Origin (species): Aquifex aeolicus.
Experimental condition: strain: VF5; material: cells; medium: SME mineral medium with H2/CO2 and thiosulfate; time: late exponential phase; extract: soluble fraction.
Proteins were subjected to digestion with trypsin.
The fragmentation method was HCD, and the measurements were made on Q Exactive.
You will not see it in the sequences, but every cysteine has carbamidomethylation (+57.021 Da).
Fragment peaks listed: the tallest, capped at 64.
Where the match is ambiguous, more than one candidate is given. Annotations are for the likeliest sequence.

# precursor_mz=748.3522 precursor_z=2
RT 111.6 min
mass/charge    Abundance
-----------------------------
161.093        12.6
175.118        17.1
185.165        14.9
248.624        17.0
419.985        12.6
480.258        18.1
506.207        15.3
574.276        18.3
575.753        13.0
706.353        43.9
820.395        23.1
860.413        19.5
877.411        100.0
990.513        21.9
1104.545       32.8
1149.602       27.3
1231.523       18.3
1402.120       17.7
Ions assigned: {"y1": 175.118, "y4": 480.258, "b4": 506.207, "y6": 706.353, "y7": 820.395, "y8": 877.411, "y9": 990.513, "y10": 1104.545}
Best match: IMM(ox)NIGNPESAFR
Probability: 0.80
Alternatives: IM(ox)MNIGNPESAFR [0.20]
The peaks do not settle the modification site.
Protein match: Phosphoenolpyruvate synthase (ppsA, O67899)
Organism: Aquifex aeolicus